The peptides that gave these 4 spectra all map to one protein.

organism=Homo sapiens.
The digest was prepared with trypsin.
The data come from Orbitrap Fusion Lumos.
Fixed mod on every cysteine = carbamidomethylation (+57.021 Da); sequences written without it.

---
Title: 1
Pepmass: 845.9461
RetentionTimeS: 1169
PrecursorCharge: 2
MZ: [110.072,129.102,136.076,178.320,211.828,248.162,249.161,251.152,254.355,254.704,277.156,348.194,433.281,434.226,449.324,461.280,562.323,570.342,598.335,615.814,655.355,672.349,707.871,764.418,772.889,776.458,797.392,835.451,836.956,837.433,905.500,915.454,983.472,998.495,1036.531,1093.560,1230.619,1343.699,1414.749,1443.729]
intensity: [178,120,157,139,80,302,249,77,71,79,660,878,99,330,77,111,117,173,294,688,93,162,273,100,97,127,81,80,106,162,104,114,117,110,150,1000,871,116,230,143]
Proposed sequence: YLAIHGMETLKGETK
Estimated probability: 99%
Alternative assignments: none
Ion assignments: imm. H = 110.072; y1-H2O = 129.102; imm. Y = 136.076; y2 = 248.162; a2 = 249.161; int IH = 251.152; b2 = 277.156; b3 = 348.194; a4 = 433.281; y4 = 434.226; b4 = 461.280; y5 = 562.323; a5 = 570.342; b5 = 598.335; y11^2 = 615.814; b6 = 655.355; y12^2 = 672.349; y13^2 = 707.871; y14^2 = 764.418; b14^2 = 772.889; y7 = 776.458; prec-H2O^2 = 836.956; prec-NH3^2 = 837.433; y8 = 905.500; b8 = 915.454; b9-H2O = 998.495; y9 = 1036.531; y10 = 1093.560; y11 = 1230.619; y12 = 1343.699; y13 = 1414.749; b13 = 1443.729

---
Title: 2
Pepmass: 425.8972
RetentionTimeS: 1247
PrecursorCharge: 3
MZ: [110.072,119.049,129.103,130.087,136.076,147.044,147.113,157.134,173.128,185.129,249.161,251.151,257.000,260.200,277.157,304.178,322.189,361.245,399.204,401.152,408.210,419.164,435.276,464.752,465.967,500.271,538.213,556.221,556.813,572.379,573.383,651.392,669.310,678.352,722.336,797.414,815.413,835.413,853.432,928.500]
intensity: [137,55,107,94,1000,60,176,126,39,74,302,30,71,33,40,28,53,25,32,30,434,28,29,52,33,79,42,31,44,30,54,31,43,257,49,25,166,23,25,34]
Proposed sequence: YLAIHGMETLK
Estimated probability: 99%
Alternative assignments: none
Ion assignments: imm. H = 110.072; y1-H2O = 129.103; y1-NH3 = 130.087; imm. Y = 136.076; y1 = 147.113; int LA-CO = 157.134; int LA = 185.129; a2 = 249.161; int IH = 251.151; y2 = 260.200; b2 = 277.157; int AIH = 322.189; y3 = 361.245; y7-H2O^2 = 399.204; y7^2 = 408.210; int GMET = 419.164; int LAIH = 435.276; y8^2 = 464.752; y9^2 = 500.271; y10^2 = 556.813; y6 = 678.352; y7 = 815.413; y8 = 928.500

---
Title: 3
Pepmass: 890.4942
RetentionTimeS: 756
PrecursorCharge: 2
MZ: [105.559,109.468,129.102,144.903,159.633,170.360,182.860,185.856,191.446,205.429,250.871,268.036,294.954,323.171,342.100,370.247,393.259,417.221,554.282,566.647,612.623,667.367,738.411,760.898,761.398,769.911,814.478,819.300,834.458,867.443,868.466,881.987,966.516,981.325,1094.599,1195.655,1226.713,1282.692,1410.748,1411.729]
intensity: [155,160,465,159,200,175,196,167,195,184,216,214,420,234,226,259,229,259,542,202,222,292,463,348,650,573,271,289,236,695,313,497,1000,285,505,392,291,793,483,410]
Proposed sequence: LKQQSTKVEALHQNR
Estimated probability: 95%
Alternative assignments: none
Ion assignments: b3 = 370.247; y3 = 417.221; y4 = 554.282; y5 = 667.367; y6 = 738.411; y13-H2O^2 = 760.898; y13-NH3^2 = 761.398; y13^2 = 769.911; b7 = 814.478; y7 = 867.443; prec-NH3^2 = 881.987; y8 = 966.516; y9 = 1094.599; y10 = 1195.655; b11 = 1226.713; y11 = 1282.692; y12 = 1410.748

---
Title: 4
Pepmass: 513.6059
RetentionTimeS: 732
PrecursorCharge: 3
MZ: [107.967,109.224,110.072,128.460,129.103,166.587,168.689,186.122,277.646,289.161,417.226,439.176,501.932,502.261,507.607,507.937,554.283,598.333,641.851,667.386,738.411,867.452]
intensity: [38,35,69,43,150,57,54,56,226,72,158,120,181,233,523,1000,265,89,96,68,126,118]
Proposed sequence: QQSTKVEALHQNR
Estimated probability: 99%
Alternative assignments: none
Ion assignments: imm. H = 110.072; y4^2 = 277.646; y2 = 289.161; y3 = 417.226; prec-H2O^3 = 507.607; prec-NH3^3 = 507.937; y4 = 554.283; y10^2 = 598.333; y11^2 = 641.851; y6 = 738.411; y7 = 867.452

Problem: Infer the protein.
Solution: Zinc finger protein 346 (ZNF346, Q9UL40).

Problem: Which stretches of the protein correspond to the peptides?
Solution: YLAIHGMETLK (104-114), YLAIHGMETLKGETK (104-118), LKQQSTKVEALHQNR (164-178), QQSTKVEALHQNR (166-178).

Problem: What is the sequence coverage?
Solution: In residues: 30 of 294, or 10%.